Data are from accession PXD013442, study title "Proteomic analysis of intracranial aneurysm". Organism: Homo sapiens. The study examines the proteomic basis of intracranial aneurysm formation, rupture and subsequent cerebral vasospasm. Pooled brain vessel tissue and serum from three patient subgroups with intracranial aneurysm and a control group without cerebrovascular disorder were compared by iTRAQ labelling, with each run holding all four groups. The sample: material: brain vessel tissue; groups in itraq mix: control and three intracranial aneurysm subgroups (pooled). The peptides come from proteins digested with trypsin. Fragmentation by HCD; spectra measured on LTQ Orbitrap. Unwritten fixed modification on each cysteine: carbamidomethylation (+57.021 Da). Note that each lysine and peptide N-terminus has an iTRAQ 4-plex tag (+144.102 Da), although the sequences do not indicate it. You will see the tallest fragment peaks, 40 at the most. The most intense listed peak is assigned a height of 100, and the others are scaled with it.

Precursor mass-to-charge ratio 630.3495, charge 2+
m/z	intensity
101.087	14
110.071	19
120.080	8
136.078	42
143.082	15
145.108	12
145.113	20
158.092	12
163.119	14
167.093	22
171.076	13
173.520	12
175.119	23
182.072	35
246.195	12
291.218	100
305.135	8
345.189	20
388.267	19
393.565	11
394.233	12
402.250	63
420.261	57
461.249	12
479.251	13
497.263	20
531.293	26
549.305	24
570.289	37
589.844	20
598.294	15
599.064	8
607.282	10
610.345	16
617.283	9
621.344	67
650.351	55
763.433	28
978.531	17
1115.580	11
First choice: HSQLTEEK
Match confidence: 0.99
Lower-ranked matches: -
Formula: C48[13C]6H90N14[15N]2O18
Theoretical neutral mass: 1258.6761 Da
Error: +6.6 ppm
Bond coverage: 6 of 7
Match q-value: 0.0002
Observed mass: 1258.684 Da
Matched peaks: 291.218 [y1] | 420.261 [y2] | 549.305 [y3] | 650.351 [y4] | 763.433 [y5] | 978.531 [y7] | 497.263 [b3] | 610.345 [b4] | 402.250 [y2-H2O] | 531.293 [y3-H2O] | 479.251 [b3-H2O] | 621.344 [p-H2O 2+] | 110.071 [immonium H]